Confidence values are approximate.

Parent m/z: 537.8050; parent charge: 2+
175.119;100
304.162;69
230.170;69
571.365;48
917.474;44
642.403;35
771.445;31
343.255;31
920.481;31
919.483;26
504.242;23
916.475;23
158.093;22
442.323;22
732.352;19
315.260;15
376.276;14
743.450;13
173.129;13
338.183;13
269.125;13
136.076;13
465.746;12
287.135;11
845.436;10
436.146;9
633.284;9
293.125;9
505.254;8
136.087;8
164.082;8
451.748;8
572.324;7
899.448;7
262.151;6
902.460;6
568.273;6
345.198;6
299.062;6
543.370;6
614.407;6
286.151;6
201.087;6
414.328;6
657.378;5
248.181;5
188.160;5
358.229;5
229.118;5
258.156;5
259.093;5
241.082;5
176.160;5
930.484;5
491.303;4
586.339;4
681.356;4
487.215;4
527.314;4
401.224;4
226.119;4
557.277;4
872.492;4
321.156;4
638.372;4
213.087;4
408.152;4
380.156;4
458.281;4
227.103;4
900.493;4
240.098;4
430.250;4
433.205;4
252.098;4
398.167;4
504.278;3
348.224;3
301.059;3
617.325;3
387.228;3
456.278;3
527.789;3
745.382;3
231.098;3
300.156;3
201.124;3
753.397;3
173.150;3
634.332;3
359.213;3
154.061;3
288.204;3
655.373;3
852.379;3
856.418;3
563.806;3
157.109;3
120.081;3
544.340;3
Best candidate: (+229.16)-LVEAEER
Certainty: almost certain, 99%
Molecular formula: C43[13C]4H80N11[15N]O16
Monoisotopic mass: 1073.5920 Da
Precursor error: +3.2 ppm
Share of listed intensity explained: 55%
Cleavages seen: 6 of 6
Protein match: Citron Rho-interacting kinase (Cit, P49025)
Protein's organism: Mus musculus
Measured neutral mass: 1073.595 Da
Residues the ladder does not order: none
Labelled peaks: 157.109 y1-18 | 158.093 y1-17 | 175.119 y1 | 201.087 int(EA) | 201.124 int(VE-28) | 229.118 int(VE) | 230.170 tag ion | 231.098 int(EE-28) | 241.082 int(EE-18) | 259.093 int(EE) | 286.151 y2-18 | 287.135 y2-17 | 300.156 int(VEA) | 304.162 y2 | 315.260 a1 | 343.255 b1 | 414.328 a2 | 433.205 y3 | 442.323 b2 | 487.215 y4-17 | 504.242 y4 | 543.370 a3 | 571.365 b3 | 614.407 a4 | 633.284 y5 | 642.403 b4 | 732.352 y6 | 743.450 a5 | 771.445 b5 | 872.492 a6 | 900.493 b6

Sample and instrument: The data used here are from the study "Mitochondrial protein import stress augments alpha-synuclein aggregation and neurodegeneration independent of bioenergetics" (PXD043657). The specimen is from Mus musculus. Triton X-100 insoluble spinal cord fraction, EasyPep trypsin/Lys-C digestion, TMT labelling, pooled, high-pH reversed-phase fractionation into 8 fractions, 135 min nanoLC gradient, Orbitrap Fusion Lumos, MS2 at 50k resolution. The sample: material: spinal cord, Triton X-100 insoluble fraction; extract: 0.5% Triton X-100 insoluble fraction. Proteolysis was carried out with trypsin. Instrument for these spectra: Orbitrap Fusion Lumos.